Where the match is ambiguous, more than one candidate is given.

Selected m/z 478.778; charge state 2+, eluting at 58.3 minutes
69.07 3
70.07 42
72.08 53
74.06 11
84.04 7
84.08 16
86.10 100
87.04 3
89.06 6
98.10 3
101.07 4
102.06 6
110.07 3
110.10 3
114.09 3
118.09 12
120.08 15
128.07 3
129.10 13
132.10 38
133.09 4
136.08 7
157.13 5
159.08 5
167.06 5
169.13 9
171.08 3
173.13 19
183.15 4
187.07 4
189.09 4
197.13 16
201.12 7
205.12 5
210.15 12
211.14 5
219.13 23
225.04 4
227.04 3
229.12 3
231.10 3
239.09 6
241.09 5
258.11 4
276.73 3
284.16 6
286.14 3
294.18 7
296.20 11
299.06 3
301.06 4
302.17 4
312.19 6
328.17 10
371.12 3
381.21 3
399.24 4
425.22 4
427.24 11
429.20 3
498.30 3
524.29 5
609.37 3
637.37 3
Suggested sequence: VPVMPLTSI (near certain, 99%)
Elemental formula: C44H77N9O12S
Theoretical neutral mass: 955.5412 Da
Protein's organism: Homo sapiens
Observed mass: 955.541 Da
Stretches of unproven order: V1-P2
Peak annotations: 70.07 is immonium P | 72.08 is immonium V | 74.06 is immonium T | 86.10 is immonium L/I | 114.09 is y1-H2O | 132.10 is y1 | 169.13 is a2 | 171.08 is int. TS-H2O | 183.15 is int. PL-CO | 189.09 is int. TS | 197.13 is b2 | 201.12 is y2-H2O | 211.14 is int. PL | 219.13 is y2 | 294.18 is int. PLT-H2O | 296.20 is b3 | 302.17 is y3-H2O | 312.19 is int. PLT | 328.17 is int. PVM | 425.22 is int. PVMP | 427.24 is b4 | 524.29 is b5 | 609.37 is a6 | 637.37 is b6

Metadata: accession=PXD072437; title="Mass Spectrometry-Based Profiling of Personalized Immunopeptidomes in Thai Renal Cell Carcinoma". Sample source (organism): Homo sapiens. Immunopeptidomes of renal cell carcinoma tumours from 13 patients were profiled to find tumour-specific HLA class I ligands and neoantigens. Patient exome sequencing gave personalised protein databases. Peptides were identified by database search and de novo sequencing, and each tumour's peptides were fractionated and run as a fraction series. Conditions of this sample: material: kidney tumour tissue; clinical group: renal cell carcinoma; extract: HLA class I immunopeptides (W6/32 immunoprecipitation); fraction: 6. Digestion enzyme: none used. MS/MS acquired on Q Exactive HF.